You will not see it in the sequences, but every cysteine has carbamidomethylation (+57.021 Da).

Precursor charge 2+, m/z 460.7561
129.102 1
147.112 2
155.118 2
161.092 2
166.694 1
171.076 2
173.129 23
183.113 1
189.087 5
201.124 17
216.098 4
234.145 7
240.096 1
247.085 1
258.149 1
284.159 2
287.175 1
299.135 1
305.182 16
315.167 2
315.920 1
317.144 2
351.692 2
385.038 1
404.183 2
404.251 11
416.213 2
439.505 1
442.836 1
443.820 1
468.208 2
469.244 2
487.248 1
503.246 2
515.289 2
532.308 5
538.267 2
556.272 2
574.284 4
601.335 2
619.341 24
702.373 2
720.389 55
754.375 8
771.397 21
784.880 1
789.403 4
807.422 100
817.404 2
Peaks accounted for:
y1 147.112
y2 234.145
y3 305.182
y4 404.251
y5 532.308
y6 619.341
y7 720.389
y8 807.422
b2 201.124
y1-H2O 129.102
y3-H2O 287.175
y6-H2O 601.335
y7-H2O 702.373
y7-H2O^2 351.692
b2-H2O 183.113
b3-H2O 284.159
a2 173.129
internal ST-CO 161.092
internal ST-H2O 171.076
internal ST 189.087
internal SQ 216.098
internal TSQ-H2O 299.135
internal SQV 315.167
internal TSQ 317.144
internal TSQV 416.213
Putative peptide: ISTSQVASK, 99%
Mods: none | Monoisotopic mass: 919.4975 Da | Precursor error: +0.2 ppm | Share of listed intensity explained: 81% | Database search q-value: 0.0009 | From protein: Carnitine O-acetyltransferase (LOC113501564, A0A7E5WDR2) | Protein positions: 573-581 | Measured neutral mass: 919.498 Da | Order taken from the database: none

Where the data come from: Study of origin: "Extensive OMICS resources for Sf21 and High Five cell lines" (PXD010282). Species in the dataset: Spodoptera frugiperda and Trichoplusia ni. Experimental condition: strain: High Five; material: cells; extract: tryptic peptides, high pH reversed-phase prefractionated; method: MaxQuant Andromeda peak list, HCD FTMS. Protease: trypsin. Fragments with a clear isotope pattern were recalculated as singly charged ions.